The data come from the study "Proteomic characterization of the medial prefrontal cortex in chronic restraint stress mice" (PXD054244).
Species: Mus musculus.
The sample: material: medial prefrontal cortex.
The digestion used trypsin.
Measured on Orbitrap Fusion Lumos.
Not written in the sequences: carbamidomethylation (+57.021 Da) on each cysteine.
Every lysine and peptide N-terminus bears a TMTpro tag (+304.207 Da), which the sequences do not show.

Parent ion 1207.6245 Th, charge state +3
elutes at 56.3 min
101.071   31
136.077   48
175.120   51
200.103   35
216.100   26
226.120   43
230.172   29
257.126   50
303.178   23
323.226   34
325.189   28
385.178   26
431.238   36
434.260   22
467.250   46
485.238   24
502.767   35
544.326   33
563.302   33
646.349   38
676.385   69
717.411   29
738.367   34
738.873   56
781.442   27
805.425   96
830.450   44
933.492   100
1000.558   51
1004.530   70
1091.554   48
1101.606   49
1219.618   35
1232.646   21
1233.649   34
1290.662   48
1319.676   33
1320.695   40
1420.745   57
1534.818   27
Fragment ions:
y1 +R: 175.120
y2 +Q: 303.178
y3 +Q: 431.238
y4 +L: 544.326
y7 +NAT: 830.450
y9 +GL: 1000.558
y10 +T: 1101.606
y11 +M: 1232.646
y12 +S: 1319.676
y13 +T: 1420.745
b1 +E: 434.260
b2 +E: 563.302
b3 +L: 676.385
b4 +E: 805.425
b5 +Q: 933.492
b6 +A: 1004.530
b7 +S: 1091.554
b8 +Q: 1219.618
b9 +A: 1290.662
int QA: 200.103
int SQ: 216.100
int QQ: 257.126
imm. Q: 101.071
Top hit: EELEQASQAQGAQLTAQLTSMTGLNATLQQR (99%)
PTMs: only the fixed ones | Formula: C144[13C]7H255N43[15N]2O55S | Intensity explained: 64% | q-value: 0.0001 | Protein match: Nuclear mitotic apparatus protein 1 (Numa1, E9Q7G0) | Residues: 481-511 | Observed mass: 3619.852 Da